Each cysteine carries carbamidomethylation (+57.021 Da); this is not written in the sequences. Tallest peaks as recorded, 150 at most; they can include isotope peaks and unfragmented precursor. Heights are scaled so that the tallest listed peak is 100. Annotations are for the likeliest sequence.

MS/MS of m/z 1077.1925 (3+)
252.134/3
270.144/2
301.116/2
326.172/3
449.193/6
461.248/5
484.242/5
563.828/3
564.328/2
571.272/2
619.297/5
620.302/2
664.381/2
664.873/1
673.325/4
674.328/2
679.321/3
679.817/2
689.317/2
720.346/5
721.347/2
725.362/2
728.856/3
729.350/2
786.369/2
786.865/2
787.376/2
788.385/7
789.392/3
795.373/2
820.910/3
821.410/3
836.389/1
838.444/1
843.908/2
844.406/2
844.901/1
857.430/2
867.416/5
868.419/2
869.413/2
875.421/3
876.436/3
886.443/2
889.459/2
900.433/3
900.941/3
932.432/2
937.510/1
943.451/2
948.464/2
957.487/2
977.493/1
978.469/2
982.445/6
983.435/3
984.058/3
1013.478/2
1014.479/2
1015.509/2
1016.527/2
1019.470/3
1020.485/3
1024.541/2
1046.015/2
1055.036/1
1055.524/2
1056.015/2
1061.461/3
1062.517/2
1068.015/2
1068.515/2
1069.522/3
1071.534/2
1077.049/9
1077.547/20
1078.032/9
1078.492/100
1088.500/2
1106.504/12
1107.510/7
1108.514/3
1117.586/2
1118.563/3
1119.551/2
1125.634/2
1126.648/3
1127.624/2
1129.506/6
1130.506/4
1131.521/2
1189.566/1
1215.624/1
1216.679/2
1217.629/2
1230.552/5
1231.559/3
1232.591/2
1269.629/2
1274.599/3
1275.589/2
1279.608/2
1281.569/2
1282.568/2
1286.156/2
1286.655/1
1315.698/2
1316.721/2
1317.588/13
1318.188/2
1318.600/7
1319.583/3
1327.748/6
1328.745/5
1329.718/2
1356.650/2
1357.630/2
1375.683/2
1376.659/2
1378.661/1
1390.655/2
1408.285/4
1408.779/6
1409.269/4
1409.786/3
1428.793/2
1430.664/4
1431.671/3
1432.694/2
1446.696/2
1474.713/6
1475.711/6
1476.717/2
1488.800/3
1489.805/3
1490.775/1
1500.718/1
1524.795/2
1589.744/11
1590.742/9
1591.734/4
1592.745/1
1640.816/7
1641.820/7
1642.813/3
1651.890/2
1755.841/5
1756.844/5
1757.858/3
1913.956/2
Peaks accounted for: -
Sequence: not identified

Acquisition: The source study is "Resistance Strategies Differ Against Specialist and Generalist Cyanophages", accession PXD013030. Sample details: organism: Synechococcus; treatment: cyanophage infection. Proteins were digested with trypsin. For these measurements the instrument was Q Exactive and fragmentation was done by HCD.